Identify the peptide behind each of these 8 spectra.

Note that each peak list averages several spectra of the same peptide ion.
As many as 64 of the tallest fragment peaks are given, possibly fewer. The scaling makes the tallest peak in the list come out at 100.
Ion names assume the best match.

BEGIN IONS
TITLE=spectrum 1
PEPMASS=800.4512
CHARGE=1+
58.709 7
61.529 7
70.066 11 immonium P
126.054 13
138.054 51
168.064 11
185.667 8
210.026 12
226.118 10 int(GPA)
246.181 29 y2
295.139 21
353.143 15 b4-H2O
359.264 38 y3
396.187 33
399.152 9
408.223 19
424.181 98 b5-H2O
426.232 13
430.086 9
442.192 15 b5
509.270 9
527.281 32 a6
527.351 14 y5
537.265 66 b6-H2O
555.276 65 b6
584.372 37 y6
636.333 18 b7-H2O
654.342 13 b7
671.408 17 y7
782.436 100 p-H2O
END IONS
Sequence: ESGPALVK [99%]

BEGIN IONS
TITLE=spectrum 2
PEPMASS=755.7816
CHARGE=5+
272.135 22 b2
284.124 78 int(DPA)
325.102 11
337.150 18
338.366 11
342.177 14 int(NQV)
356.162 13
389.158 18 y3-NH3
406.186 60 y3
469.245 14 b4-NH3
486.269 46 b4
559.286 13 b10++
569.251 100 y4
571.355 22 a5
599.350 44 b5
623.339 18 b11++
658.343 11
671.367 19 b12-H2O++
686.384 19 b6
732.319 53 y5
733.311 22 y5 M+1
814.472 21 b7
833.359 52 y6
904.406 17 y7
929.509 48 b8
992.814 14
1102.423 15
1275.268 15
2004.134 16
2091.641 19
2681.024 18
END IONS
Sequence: DRLTISKDTSKNQVVLKVTNMDPADTATYYC[Carbamidomethyl]AR [90%]

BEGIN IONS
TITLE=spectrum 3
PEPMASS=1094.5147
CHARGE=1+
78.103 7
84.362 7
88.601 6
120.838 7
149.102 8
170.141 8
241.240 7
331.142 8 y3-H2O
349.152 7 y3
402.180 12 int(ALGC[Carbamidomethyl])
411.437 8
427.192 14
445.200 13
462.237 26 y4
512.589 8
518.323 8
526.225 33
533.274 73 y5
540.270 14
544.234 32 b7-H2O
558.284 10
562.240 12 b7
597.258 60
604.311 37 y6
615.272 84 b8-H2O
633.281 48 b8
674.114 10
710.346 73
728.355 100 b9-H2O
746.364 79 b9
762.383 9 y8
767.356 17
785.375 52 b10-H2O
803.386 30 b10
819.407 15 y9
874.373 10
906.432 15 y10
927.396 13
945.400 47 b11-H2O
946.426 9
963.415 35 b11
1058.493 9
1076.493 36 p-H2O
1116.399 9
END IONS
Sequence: STSGGTAALGC[Carbamidomethyl]L [99%]

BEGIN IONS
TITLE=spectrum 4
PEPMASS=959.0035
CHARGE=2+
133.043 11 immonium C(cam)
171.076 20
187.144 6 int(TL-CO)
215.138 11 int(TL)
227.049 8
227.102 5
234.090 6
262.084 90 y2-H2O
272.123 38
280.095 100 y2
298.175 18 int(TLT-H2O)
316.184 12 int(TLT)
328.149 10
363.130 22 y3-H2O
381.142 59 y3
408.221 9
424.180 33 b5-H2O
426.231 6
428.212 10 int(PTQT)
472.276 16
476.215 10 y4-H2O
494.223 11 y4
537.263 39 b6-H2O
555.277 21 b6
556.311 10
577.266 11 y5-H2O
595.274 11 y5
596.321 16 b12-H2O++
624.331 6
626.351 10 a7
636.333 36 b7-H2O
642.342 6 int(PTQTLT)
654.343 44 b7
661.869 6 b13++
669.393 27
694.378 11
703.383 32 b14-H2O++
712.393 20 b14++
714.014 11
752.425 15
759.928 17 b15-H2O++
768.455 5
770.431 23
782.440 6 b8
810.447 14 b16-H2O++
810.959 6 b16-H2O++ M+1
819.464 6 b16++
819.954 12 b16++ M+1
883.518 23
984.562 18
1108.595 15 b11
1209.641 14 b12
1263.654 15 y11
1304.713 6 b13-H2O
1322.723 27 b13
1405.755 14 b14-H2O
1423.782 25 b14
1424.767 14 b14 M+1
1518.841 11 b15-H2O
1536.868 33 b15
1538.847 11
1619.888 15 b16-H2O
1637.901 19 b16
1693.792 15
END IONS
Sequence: ESGPALVKPTQTLTLTC[Carbamidomethyl]T [99%]

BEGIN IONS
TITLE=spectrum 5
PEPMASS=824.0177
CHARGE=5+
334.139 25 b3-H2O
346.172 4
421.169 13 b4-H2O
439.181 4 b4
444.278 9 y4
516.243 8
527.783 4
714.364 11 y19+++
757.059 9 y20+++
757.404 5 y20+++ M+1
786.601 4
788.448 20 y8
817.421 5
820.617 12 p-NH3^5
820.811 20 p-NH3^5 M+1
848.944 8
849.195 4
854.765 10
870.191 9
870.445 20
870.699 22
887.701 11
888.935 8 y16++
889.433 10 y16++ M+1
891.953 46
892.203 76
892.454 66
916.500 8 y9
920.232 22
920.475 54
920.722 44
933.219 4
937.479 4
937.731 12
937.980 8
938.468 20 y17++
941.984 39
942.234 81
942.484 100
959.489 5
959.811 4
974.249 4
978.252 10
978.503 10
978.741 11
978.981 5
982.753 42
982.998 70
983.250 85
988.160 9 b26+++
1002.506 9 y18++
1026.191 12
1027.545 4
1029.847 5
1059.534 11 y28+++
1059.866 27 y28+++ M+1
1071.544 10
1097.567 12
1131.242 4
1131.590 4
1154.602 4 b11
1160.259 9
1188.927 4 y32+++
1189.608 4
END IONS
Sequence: STYSLSSTLTLSKADYEKHKVYAC[Carbamidomethyl]EVTHQGLSSPVTK [90%]

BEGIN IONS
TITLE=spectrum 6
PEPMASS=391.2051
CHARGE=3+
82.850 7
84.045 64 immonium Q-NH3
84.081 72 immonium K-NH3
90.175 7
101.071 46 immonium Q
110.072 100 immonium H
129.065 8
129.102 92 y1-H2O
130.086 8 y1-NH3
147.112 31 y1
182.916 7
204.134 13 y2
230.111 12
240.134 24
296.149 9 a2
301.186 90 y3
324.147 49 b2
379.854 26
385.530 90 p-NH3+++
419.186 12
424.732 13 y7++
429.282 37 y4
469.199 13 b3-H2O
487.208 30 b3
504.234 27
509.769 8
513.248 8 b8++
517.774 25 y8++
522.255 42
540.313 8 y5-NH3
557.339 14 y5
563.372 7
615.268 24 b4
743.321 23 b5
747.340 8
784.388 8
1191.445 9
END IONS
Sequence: HWYQQKPGK [99%]

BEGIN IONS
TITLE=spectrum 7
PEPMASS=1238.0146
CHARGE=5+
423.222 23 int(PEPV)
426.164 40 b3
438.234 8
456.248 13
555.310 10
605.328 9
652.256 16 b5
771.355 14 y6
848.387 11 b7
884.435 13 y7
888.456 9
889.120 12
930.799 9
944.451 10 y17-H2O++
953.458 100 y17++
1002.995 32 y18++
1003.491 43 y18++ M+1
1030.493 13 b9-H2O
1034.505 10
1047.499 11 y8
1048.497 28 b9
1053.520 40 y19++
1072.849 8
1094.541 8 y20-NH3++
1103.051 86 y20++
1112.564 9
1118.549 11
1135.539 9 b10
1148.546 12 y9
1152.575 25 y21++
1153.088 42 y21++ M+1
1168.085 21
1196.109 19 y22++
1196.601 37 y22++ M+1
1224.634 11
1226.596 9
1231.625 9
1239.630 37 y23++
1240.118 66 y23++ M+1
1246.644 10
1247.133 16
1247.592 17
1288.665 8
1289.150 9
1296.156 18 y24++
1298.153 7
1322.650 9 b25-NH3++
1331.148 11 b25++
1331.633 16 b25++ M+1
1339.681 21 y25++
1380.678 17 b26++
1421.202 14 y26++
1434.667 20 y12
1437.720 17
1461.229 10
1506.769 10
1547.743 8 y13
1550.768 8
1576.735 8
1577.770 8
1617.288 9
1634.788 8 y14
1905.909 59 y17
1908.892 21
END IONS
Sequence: DYFPEPVTVSWNSGALTSGVHTFPAVLQSSGLYSLSSVVTVPSSSLGTQTYIC[Carbamidomethyl]NVNHK [90%]

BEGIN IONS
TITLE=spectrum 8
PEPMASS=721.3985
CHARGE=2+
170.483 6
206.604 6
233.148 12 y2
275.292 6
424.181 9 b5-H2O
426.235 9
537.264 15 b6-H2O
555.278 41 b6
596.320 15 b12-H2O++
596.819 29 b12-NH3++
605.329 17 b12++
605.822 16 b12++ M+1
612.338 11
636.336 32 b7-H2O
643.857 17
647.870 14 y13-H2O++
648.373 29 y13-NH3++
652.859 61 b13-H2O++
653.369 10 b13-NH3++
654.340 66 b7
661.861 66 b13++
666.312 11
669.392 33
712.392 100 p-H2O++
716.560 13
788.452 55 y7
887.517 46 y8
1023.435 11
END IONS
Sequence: ESGPALVKPTQTLT [90%]

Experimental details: The method of fragmentation was HCD.